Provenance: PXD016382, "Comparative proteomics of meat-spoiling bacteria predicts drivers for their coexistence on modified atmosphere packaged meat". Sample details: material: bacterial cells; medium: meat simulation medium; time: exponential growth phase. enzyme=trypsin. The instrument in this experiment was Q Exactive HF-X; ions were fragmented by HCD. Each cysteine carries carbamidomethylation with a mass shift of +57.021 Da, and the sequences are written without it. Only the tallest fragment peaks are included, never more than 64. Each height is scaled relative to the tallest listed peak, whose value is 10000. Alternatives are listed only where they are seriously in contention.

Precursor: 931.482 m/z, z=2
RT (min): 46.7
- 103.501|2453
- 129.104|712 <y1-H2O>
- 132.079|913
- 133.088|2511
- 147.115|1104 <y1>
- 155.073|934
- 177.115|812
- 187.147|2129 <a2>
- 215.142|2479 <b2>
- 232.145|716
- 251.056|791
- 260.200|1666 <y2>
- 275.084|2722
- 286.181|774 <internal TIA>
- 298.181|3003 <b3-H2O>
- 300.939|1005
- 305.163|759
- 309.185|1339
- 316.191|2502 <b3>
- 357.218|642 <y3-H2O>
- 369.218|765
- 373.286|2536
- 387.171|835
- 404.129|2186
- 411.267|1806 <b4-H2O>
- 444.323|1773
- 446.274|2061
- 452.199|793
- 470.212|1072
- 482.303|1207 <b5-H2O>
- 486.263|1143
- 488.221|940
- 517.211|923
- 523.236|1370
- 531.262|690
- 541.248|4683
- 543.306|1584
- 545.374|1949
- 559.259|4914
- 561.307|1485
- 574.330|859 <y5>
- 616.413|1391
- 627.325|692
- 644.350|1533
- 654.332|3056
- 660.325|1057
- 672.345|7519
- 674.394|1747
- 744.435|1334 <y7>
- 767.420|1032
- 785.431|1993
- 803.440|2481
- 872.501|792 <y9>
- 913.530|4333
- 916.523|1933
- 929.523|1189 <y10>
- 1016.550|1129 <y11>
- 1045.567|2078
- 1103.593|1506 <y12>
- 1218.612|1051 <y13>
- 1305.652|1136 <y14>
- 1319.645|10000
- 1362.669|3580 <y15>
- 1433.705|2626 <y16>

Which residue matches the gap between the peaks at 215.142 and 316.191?
Gap: 101.049 | Match: threonine (T) | Residue mass: 101.048

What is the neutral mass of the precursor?
1860.949 Da, which is the difference m/z − 1.00728 multiplied by 2.

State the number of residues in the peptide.
Its length is 20 residues.

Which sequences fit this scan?
TLTIAGSDSSGGAGLQADLK
Match confidence: good
Competing matches: TLTIAGSDSSGGAGIQADLK (speculative)
I/L variants: identical fragment masses.

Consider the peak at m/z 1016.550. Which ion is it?
It is y11 at m/z 1016.550: the last 11 residues (SGGAGLQADLK), charge 1+.